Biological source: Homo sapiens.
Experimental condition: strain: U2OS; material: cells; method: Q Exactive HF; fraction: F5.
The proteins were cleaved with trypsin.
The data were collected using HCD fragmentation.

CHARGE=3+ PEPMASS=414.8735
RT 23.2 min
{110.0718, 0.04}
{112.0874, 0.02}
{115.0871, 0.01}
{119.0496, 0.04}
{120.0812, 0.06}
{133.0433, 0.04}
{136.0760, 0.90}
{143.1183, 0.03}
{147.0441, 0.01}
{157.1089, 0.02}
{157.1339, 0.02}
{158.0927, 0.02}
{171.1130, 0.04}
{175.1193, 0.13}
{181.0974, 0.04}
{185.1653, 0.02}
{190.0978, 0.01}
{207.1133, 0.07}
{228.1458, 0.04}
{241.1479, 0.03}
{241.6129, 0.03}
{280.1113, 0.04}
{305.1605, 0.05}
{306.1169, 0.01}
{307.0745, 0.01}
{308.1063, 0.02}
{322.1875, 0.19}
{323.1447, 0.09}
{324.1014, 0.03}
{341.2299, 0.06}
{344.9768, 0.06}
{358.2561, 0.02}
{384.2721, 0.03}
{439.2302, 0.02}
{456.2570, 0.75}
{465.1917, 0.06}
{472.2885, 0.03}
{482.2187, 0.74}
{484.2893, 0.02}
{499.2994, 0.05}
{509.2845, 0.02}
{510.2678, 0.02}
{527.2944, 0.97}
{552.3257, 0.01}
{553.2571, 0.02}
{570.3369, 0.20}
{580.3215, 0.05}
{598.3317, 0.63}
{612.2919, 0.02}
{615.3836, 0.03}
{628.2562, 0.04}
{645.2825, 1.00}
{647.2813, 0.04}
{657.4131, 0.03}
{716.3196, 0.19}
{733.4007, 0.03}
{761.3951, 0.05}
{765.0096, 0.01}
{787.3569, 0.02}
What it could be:
- RALDAAYC[Carbamidomethyl]FR | 99%
Modified residues: carbamidomethylation on C8; Formula: C54H83N17O15S; Monoisotopic mass: 1241.5975 Da; Matched intensity: 91%; Bonds covered: 8 of 9; Protein match: Transforming growth factor beta-2 proprotein (TGFB2, P61812); Residues: 302-311; Organism: Homo sapiens; Measured neutral mass: 1241.599 Da; Residues the ladder does not order: R1-A2
Peak identities:
immonium R-NH3 112.0874
immonium F 120.0812
immonium C(cam) 133.0433
immonium Y 136.0760
y1-H2O+ 157.1089
y1-NH3+ 158.0927
y1+ 175.1193
b2+ 228.1458
y3++ 241.6129
internal-C[Carbamidomethyl]F-CO 280.1113
y2-NH3+ 305.1605
internal-C[Carbamidomethyl]F 308.1063
y2+ 322.1875
y4++ 323.1447
internal-YC[Carbamidomethyl] 324.1014
b3+ 341.2299
b4-NH3+ 439.2302
b4+ 456.2570
y3-NH3+ 465.1917
y3+ 482.2187
a5+ 499.2994
b5-H2O+ 509.2845
b5-NH3+ 510.2678
b5+ 527.2944
a6+ 570.3369
b6-H2O+ 580.3215
b6+ 598.3317
y4-NH3+ 628.2562
y4+ 645.2825
y5+ 716.3196
a7+ 733.4007
b7+ 761.3951
y6+ 787.3569